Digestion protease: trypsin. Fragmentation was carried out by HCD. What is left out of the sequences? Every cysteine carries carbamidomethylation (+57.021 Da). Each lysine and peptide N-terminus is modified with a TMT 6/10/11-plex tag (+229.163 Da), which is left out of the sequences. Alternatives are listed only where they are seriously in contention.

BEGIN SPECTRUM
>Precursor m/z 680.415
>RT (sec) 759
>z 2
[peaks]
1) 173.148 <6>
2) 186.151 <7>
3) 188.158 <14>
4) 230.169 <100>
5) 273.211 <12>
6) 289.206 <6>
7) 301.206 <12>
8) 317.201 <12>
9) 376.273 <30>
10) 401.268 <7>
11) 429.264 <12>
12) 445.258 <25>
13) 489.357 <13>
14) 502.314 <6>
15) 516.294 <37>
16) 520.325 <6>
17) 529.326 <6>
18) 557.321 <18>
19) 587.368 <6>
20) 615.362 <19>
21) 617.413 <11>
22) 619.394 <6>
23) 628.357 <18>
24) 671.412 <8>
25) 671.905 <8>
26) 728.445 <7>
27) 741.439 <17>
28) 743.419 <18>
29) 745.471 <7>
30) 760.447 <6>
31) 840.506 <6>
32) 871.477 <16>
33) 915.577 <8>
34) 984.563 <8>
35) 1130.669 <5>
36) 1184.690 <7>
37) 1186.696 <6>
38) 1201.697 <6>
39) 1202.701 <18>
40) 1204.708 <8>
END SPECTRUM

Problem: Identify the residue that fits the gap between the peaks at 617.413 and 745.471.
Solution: Subtraction gives 128.058, which matches the residue mass of glutamine (Q) (128.059).

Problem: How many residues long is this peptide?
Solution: 8 residues.

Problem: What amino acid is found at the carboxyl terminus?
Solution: K, that is, lysine.

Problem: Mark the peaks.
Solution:
tag ion 230.169
a1 289.206
b1 317.201
y1 376.273
b2 445.258
y2 489.357
b3 516.294
a4 587.368
b4 615.362
y3 617.413
precursor-H2O++ 671.412
precursor-NH3++ 671.905
y4-NH3 728.445
b5 743.419
y4 745.471
b6 871.477
y6 915.577
b7 984.563

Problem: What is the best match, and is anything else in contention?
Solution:
- SQAVQQLK	high, 99%